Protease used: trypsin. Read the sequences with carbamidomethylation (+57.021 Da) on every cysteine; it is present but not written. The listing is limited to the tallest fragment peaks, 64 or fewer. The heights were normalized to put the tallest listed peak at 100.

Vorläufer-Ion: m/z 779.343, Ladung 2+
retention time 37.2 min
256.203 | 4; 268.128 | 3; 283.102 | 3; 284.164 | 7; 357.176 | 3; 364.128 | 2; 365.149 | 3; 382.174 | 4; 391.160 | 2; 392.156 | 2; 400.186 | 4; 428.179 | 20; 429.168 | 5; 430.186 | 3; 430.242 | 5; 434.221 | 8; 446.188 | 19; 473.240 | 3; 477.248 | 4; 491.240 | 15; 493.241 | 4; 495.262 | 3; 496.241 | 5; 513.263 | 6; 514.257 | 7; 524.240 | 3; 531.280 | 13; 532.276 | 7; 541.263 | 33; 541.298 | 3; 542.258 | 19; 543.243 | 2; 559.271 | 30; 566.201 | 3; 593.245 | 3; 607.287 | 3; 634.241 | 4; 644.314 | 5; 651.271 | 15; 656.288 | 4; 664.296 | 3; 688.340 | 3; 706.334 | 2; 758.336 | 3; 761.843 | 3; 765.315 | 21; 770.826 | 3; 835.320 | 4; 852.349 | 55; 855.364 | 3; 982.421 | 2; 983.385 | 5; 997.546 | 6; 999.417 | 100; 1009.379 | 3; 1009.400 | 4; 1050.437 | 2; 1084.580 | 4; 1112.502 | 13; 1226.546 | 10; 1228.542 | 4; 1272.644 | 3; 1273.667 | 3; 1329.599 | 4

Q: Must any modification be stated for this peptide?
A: No modifications to list.

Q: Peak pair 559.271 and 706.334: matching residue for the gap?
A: Difference 147.063, in line with phenylalanine (F) (residue mass 147.068).

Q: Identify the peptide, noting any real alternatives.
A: ETTNIFSNCGCVR
Estimated confidence: very strong

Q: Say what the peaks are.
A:
428.179	b4-H2O
429.168	b4-NH3
434.221	y3
446.188	b4
491.240	y4
531.280	a5
541.263	b5-H2O
559.271	b5
634.241	y5-NH3
651.271	y5
664.296	y11^2
688.340	b6-H2O
706.334	b6
765.315	y6
770.826	precursor-NH3^2
835.320	y7-NH3
852.349	y7
999.417	y8
1112.502	y9
1226.546	y10

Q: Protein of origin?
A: Ataxin-10 (ATXN10, Q9UBB4), residues 346 to 358.